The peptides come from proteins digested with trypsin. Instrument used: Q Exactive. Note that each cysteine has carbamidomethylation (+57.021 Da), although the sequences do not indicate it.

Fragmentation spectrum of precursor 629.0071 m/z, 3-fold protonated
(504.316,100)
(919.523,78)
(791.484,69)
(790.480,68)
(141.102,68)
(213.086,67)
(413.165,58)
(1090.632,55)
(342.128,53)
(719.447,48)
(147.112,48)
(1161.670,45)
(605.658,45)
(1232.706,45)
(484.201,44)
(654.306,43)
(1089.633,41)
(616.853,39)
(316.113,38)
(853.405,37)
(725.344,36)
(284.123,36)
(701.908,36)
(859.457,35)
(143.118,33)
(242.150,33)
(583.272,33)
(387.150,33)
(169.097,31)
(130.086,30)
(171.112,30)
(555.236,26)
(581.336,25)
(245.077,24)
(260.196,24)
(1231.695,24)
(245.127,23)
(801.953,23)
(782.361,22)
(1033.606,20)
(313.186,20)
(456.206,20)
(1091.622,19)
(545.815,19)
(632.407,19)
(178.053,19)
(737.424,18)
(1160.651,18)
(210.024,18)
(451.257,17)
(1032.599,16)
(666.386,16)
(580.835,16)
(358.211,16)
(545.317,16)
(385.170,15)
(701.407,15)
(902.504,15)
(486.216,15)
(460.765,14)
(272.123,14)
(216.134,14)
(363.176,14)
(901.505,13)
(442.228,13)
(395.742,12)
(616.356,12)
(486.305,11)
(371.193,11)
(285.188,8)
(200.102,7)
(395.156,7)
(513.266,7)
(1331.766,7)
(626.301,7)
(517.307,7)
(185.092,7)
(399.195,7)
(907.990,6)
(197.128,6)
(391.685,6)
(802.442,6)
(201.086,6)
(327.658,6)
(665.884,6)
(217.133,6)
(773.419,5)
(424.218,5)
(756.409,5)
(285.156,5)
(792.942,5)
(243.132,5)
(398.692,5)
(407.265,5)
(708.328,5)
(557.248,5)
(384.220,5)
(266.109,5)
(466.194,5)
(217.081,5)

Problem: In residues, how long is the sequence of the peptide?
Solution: Length: 19 residues.

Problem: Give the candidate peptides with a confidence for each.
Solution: APDEAAVAAGLEASKPFIK
Conf.: fairly high

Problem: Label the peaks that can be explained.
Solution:
  130.086 y1-NH3
  141.102 a2
  143.118 int(AV-CO)
  147.112 y1
  169.097 b2
  171.112 int(AV)
  185.092 int(PD-CO)
  200.102 int(AAG)
  201.086 int(EA)
  213.086 int(PD)
  216.134 int(SK)
  217.081 int(DE-CO)
  217.133 int(PF-CO)
  242.150 int(AAV)
  243.132 int(LE)
  245.077 int(DE)
  245.127 int(PF)
  260.196 y2
  266.109 b3-H2O
  272.123 int(EAA)
  284.123 b3
  313.186 int(SKP)
  316.113 int(DEA)
  342.128 int(PDE)
  358.211 int(PFI)
  371.193 int(EAAV)
  384.220 int(ASKP)
  385.170 a4
  387.150 int(DEAA)
  395.156 b4-H2O
  395.742 y7^2
  407.265 y3
  413.165 b4
  451.257 y8-H2O^2
  456.206 a5
  466.194 b5-H2O
  484.201 b5
  486.305 y4-H2O
  504.316 y4
  545.317 y10^2
  545.815 y10^2 isotope
  555.236 b6
  580.835 y11^2
  583.272 int(PDEAAV)
  616.356 y12^2
  632.407 y5
  654.306 b7
  665.884 y13^2
  701.407 y14^2
  719.447 y6
  725.344 b8
  790.480 y7
  791.484 y7 isotope
  792.942 y16-NH3^2
  853.405 b10
  901.505 y8-H2O
  902.504 y8-NH3
  919.523 y8
  1032.599 y9
  1033.606 y9 isotope
  1089.633 y10
  1090.632 y10 isotope
  1160.651 y11
  1231.695 y12

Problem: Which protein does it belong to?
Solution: Polyribonucleotide nucleotidyltransferase (pnp, A0A9R0UBP2), residues 222 to 240.